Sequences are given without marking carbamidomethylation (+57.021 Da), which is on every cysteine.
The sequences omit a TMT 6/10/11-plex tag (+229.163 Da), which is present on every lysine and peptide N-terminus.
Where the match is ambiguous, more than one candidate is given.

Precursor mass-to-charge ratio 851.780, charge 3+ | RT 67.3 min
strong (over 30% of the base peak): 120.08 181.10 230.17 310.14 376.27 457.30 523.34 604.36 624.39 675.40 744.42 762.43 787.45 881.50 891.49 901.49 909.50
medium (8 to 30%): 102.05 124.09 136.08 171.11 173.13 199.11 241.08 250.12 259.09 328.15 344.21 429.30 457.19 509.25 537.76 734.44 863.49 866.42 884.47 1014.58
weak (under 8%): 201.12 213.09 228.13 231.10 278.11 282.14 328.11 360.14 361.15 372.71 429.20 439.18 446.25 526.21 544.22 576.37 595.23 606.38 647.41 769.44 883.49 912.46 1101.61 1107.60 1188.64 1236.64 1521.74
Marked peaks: 102.05 is E immonium, 120.08 is F immonium, 136.08 is Y immonium, 171.11 is int. PT-CO, 173.13 is int. SI-CO, 181.10 is int. PT-H2O, 199.11 is int. PT, 201.12 is int. SI, 213.09 is int. TE-H2O, 228.13 is int. IN, 230.17 is cleaved tag, 231.10 is int. TE, 241.08 is int. EE-H2O, 250.12 is int. NY-CO, 259.09 is int. EE, 278.11 is int. NY, 310.14 is int. PTE-H2O, 328.15 is int. PTE, 344.21 is b1, 360.14 is int. TEE, 376.27 is y1, 429.30 is a2, 457.19 is int. PTEE, 457.30 is b2, 523.34 is y2, 544.22 is int. PTEES, 576.37 is a3, 604.36 is b3, 606.38 is y3-H2O, 624.39 is y3, 647.41 is a4, 675.40 is b4, 734.44 is a5, 744.42 is b5-H2O, 762.43 is b5, 769.44 is y4-H2O, 787.45 is y4, 881.50 is a6, 883.49 is y5-H2O, 884.47 is y5-NH3, 891.49 is b6-H2O, 901.49 is y5, 909.50 is b6, 1014.58 is y6, 1101.61 is y7, 1107.60 is b8, 1188.64 is y8, 1236.64 is b9, 1521.74 is b12-H2O
Peptide call: NLFASFPTEESSINYTFK (high, 99%)
Modified residues: only the fixed ones
Calculated monoisotopic mass: 2552.3205 Da
Source protein: E3 SUMO-protein ligase RanBP2 (RANBP2, P49792)
Species: Homo sapiens
Stretches of unproven order: P7-T8

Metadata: The sample comes from Homo sapiens. The sample: strain: A549; material: cells; time: 3 days after transfection; medium: DMEM with 10% fetal calf serum; mixed conditions: siControl and siKMT9alpha knock-down, 4 replicates each. Digestion protease: trypsin. How were the spectra acquired? On Q Exactive, using HCD.